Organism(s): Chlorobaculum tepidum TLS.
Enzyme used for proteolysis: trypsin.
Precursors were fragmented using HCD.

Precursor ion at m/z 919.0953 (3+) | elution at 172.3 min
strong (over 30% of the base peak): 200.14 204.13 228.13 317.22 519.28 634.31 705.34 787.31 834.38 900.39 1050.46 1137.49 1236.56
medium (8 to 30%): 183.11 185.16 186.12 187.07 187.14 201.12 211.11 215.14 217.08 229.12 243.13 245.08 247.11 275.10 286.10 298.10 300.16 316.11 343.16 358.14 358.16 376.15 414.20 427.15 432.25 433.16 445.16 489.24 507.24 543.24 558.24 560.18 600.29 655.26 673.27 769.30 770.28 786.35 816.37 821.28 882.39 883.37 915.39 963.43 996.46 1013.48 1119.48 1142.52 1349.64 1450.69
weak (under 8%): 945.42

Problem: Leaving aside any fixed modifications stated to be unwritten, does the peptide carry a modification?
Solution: None.

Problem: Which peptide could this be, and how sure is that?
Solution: NLDAEDEIIEYTLVSSEEADSDLGK
Confidence: firm, 99%

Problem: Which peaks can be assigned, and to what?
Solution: 186.12 = y2-H2O+ | 187.07 = DA internal | 187.14 = TL-CO internal | 200.14 = a2+ | 201.12 = LD-CO internal | 204.13 = y2+ | 211.11 = b2-NH3+ | 215.14 = TL internal | 217.08 = SE internal | 228.13 = b2+ | 229.12 = LD internal | 243.13 = EI internal | 245.08 = ED internal | 298.10 = DAE-H2O internal | 300.16 = LDA internal | 316.11 = DAE internal | 317.22 = y3+ | 343.16 = b3+ | 358.16 = DEI internal | 414.20 = b4+ | 432.25 = y4+ | 433.16 = SSEE internal | 445.16 = AEDE internal | 507.24 = IEYT internal | 519.28 = y5+ | 543.24 = b5+ | 634.31 = y6+ | 705.34 = y7+ | 769.30 = b7-H2O+ | 770.28 = b7-NH3+ | 787.31 = b7+ | 816.37 = y8-H2O+ | 834.38 = y8+ | 882.39 = b8-H2O+ | 883.37 = b8-NH3+ | 900.39 = b8+ | 945.42 = y9-H2O+ | 963.43 = y9+ | 996.46 = b9-NH3+ | 1013.48 = b9+ | 1050.46 = y10+ | 1119.48 = y11-H2O+ | 1137.49 = y11+ | 1142.52 = b10+ | 1236.56 = y12+ | 1349.64 = y13+ | 1450.69 = y14+

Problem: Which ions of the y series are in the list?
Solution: y2, y3, y4, y5, y6, y7, y8, y9, y10, y11, y12, y13 and y14.

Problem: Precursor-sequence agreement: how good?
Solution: Expected m/z 919.0942; deviation +1.2 ppm.